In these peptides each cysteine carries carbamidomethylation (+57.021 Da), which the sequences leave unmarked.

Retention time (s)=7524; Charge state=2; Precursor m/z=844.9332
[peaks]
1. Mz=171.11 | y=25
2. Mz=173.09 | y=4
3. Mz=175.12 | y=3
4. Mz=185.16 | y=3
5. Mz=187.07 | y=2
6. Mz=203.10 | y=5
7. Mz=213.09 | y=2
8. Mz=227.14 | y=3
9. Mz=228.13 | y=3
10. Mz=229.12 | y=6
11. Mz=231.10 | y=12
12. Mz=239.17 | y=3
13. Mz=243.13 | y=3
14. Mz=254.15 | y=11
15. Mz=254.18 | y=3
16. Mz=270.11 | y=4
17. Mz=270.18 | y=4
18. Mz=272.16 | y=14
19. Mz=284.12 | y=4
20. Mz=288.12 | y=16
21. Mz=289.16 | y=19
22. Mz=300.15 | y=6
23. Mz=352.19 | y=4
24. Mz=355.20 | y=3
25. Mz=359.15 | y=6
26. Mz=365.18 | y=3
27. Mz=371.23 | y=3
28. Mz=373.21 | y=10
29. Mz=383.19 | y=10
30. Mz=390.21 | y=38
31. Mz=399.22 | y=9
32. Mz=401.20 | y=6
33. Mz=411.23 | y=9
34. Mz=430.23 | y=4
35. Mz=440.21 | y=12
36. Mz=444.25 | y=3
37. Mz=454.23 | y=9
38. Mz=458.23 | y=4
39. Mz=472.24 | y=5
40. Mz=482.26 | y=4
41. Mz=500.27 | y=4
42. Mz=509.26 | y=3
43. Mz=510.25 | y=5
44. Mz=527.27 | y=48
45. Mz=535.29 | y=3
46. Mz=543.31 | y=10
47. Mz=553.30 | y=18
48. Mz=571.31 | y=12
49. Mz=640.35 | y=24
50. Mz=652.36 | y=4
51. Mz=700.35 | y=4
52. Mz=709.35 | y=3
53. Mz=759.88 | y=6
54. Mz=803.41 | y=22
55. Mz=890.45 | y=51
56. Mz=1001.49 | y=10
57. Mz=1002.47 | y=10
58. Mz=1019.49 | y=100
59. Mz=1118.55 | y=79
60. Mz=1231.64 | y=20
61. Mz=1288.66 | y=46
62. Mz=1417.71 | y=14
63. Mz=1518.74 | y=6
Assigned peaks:
- 171.11: b2
- 173.09: AT internal
- 175.12: y1
- 187.07: EG internal
- 203.10: TE-CO internal
- 213.09: TE-H2O internal
- 229.12: VE internal
- 231.10: TE internal
- 254.15: b3-H2O
- 270.11: TEG-H2O internal
- 270.18: GLV internal
- 272.16: b3
- 288.12: TEG internal
- 289.16: y3
- 300.15: EGL internal
- 359.15: ATEG internal
- 373.21: a4
- 383.19: b4-H2O
- 390.21: y4
- 399.22: EGLV internal
- 401.20: b4
- 440.21: b5-H2O
- 509.26: y5-H2O
- 510.25: y9 2+
- 527.27: y5
- 543.31: a6
- 553.30: b6-H2O
- 571.31: b6
- 640.35: y6
- 652.36: b7-H2O
- 700.35: y13-H2O 2+
- 709.35: y13 2+
- 759.88: y14 2+
- 803.41: y7
- 890.45: y8
- 1001.49: y9-H2O
- 1019.49: y9
- 1118.55: y10
- 1231.64: y11
- 1288.66: y12
- 1417.71: y13
- 1518.74: y14
Best match: VATEGLVESYIHTGGR (0.99)
Molecular formula: C73H117N21O25; Mass error: -0.7 ppm; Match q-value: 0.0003; Precursor neutral mass: 1687.852 Da; Residues whose order the peaks leave open: V1-A2

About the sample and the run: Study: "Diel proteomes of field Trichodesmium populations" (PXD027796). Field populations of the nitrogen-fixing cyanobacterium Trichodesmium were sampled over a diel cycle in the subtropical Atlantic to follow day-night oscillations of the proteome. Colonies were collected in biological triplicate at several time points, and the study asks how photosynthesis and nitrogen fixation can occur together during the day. Sample details: organism: Trichodesmium; material: colonies of mixed morphology; setting: open ocean surface, subtropical Atlantic; extract: SDS protein extract, tryptic digest. Digest: trypsin. Which instrument? Q Exactive HF.